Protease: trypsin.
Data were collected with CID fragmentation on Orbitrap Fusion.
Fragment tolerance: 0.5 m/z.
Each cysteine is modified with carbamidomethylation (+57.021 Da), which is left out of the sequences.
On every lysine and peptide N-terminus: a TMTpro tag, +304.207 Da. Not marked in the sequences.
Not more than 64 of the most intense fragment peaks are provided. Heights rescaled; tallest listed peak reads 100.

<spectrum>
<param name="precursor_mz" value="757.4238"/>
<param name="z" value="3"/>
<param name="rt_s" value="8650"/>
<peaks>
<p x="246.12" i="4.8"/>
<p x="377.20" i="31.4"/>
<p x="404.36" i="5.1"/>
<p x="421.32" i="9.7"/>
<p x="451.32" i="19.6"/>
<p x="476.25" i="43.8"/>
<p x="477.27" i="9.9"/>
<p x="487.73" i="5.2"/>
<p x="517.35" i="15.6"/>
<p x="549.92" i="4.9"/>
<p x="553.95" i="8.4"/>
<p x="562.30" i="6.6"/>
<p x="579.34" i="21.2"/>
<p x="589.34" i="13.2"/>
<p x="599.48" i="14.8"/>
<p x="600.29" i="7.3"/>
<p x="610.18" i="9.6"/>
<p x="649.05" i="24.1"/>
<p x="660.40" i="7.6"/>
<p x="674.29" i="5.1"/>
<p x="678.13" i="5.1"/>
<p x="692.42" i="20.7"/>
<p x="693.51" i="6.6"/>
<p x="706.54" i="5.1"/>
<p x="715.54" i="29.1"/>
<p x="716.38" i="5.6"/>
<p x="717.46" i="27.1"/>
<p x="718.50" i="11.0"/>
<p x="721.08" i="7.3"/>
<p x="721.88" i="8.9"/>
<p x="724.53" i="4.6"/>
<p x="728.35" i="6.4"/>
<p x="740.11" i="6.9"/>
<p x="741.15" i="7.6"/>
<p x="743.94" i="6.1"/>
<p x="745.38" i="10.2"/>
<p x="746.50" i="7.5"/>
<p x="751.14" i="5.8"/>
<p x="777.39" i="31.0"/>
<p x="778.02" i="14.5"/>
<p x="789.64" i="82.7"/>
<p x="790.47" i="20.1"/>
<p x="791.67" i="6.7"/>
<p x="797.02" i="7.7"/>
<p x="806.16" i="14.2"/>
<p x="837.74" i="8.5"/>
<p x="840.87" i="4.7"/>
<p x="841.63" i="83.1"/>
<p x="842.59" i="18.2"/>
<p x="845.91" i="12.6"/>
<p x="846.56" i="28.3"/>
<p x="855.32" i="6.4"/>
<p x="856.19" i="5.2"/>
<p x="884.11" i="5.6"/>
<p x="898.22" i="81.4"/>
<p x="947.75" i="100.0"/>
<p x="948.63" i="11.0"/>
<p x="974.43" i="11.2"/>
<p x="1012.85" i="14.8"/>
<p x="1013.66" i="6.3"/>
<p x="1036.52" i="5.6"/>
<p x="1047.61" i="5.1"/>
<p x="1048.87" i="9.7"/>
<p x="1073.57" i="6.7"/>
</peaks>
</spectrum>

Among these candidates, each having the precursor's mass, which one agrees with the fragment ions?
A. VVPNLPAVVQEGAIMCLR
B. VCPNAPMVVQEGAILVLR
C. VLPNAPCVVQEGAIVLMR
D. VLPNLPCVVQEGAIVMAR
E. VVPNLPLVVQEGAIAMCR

Choice D (VLPNLPCVVQEGAIVMAR).

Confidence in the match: firm, 99%
What each peak is:
947.75  b15++
841.63  b13++ or b5
898.22  b14++
476.25  y4
377.20  y3
777.39  b11++
715.54  y13++
846.56  y8
717.46  y7
649.05  b9++
517.35  b2
599.48  b8++
806.16  b12++
589.34  y5
974.43  y9
718.50  y7 isotope
477.27  y4 isotope
1048.87  b17++
421.32  b5++
797.02  b12-H2O++
660.40  y6
1073.57  y10
728.35  b4
487.73  y9++
404.36  b1
246.12  y2